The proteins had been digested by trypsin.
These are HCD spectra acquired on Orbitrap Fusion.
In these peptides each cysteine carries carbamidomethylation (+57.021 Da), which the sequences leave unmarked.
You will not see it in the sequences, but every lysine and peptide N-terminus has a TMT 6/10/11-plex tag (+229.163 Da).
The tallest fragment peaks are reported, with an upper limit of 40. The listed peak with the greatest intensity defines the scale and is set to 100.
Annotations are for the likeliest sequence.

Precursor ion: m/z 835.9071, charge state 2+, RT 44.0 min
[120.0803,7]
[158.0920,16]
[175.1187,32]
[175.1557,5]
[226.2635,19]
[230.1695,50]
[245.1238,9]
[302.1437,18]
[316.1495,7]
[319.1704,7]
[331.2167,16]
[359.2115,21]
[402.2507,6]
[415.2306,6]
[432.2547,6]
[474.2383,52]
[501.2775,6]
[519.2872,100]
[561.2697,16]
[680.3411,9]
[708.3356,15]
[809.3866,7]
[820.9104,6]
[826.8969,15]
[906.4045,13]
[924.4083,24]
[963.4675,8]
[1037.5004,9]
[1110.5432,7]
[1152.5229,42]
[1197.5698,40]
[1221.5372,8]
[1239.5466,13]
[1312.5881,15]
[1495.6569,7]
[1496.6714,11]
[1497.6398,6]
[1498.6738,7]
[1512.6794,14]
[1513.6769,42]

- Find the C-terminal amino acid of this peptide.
  The residue is arginine (R).

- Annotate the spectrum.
  175.1187 = y1 | 319.1704 = y3 | 432.2547 = y4 | 519.2872 = y5 | 963.4675 = y9 | 1110.5432 = y10 | 1197.5698 = y11 | 1312.5881 = y12 | 359.2115 = b1 | 474.2383 = b2 | 561.2697 = b3 | 708.3356 = b4 | 924.4083 = b6 | 1037.5004 = b7 | 1152.5229 = b8 | 1239.5466 = b9 | 1496.6714 = b12 | 158.0920 = y1-NH3 | 245.1238 = y2-NH3 | 302.1437 = y3-NH3 | 415.2306 = y4-NH3 | 501.2775 = y5-H2O | 906.4045 = b6-H2O | 1221.5372 = b9-H2O | 331.2167 = a1 | 680.3411 = a4 | 826.8969 = parent-H2O²⁺ | 316.1495 = int(SLD) | 120.0803 = immonium F | 230.1695 = whole tag

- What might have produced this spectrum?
  EDSFESLDSLGSR, probability 99%

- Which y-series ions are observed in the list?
  y1, y3, y4, y5, y9, y10, y11 and y12.

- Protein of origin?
  LIM domain only protein 7 (LMO7, Q8WWI1), residues 244 to 256.